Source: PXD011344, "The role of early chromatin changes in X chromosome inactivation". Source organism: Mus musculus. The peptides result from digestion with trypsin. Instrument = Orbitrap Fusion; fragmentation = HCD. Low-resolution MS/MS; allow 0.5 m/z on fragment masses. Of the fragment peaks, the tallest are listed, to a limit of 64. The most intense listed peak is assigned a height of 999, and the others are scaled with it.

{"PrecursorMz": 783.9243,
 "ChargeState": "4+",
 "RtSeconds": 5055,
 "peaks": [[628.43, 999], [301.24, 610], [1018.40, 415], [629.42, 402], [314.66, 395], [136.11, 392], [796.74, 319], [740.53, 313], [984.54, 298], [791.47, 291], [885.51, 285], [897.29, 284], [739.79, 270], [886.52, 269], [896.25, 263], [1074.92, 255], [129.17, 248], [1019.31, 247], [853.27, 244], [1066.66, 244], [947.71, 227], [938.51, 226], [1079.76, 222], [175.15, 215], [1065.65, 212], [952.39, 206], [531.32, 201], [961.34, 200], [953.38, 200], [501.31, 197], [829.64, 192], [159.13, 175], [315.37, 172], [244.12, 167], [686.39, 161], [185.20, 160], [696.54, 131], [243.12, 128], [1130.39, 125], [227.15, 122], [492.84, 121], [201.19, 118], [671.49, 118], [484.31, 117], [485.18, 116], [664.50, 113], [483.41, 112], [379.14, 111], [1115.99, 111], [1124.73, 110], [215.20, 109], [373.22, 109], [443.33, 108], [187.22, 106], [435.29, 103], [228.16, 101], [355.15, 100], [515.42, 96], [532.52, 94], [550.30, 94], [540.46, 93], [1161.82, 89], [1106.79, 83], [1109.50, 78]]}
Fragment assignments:
301.24: y3 +PGK
501.31: y5 +SL
1079.76: y10
796.74: y15++
853.27: y16++ +L
961.34: y18++ +ES
1018.40: y19++ +N[+0.9840]
1124.73: y21++ +VL
243.12: b2 +KN
885.51: b8
443.33: b8++
984.54: b9 +V
492.84: b9++
671.49: b12++ +LN[+0.9840]E
129.17: y1-H2O
187.22: y2-NH3
483.41: y5-H2O
215.20: a2
540.46: y10++ or b10-H2O++
Best match: KNNQTNGQVLN[+0.9840]ESLIASLQHSLQLSLPGK
Est. probability: 60%
Other contenders: KNNQTNGQVLNESLIASLQ[+0.9840]HSLQLSLPGK (20%); KNNQTNGQVLNESLIASLQHSLQLSLPGK picked at isotope +1 (5%)
Protein match: NHS-like protein 1 (Nhsl1, Q8CAF4); Location: 681-709